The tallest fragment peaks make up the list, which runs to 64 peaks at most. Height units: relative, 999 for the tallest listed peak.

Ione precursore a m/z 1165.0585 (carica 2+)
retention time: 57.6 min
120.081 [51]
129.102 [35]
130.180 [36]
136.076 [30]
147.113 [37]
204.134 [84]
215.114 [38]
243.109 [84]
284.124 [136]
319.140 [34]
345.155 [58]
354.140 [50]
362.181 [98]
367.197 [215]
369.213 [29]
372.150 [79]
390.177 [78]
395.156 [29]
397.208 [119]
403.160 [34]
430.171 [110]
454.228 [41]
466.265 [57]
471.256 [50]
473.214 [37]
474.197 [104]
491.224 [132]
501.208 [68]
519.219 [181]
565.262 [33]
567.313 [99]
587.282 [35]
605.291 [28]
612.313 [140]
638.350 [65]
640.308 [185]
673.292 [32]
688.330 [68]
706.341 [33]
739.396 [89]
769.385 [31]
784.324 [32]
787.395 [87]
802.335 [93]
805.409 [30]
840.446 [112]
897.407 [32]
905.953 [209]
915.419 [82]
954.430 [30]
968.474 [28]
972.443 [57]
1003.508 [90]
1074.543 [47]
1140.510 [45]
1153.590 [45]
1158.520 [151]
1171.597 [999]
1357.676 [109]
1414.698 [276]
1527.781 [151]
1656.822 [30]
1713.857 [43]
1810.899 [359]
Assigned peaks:
- 147.113: y1
- 204.134: y2
- 367.197: y3
- 466.265: y4
- 567.313: y5
- 638.350: y6
- 739.396: y7
- 840.446: y8
- 1003.508: y9
- 1074.543: y10
- 1171.597: y11
- 1357.676: y12
- 1414.698: y13
- 1527.781: y14
- 1656.822: y15
- 1713.857: y16
- 1810.899: y17
- 905.953: y17²⁺
- 319.140: b4
- 390.177: b5
- 519.219: b6
- 673.292: b8
- 802.335: b9
- 915.419: b10
- 972.443: b11
- 1158.520: b12
- 129.102: y1-H2O
- 1153.590: y11-H2O
- 501.208: b6-H2O
- 784.324: b9-H2O
- 897.407: b10-H2O
- 954.430: b11-H2O
- 1140.510: b12-H2O
- 362.181: a5
- 491.224: a6
- 243.109: int(GGGA)
- 284.124: int(EPG)
- 397.208: int(PGEL)
- 454.228: int(PGELG)
- 605.291: int(PAYTTA)
- 640.308: int(PGELGW)
- 120.081: immonium F
- 136.076: immonium Y
Plausible peptides:
1) FGGGAEPGELGWPAYTTATVYGK (99%)
Mods: none | Monoisotopic mass: 2328.1063 Da | Mass error: -1.6 ppm | Intensity explained: 81% | Bond coverage: 19 of 22 | Residues whose order the peaks leave open: F1-G4

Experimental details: Experimental condition: organism: Brassica napus; material: rapeseed protein isolate; extract: alkaline extraction, acid precipitation, soluble at pH 7.2, ultrafiltration 3 kDa. The peptides come from proteins digested with trypsin. Acquisition: HCD on Orbitrap Exploris 480.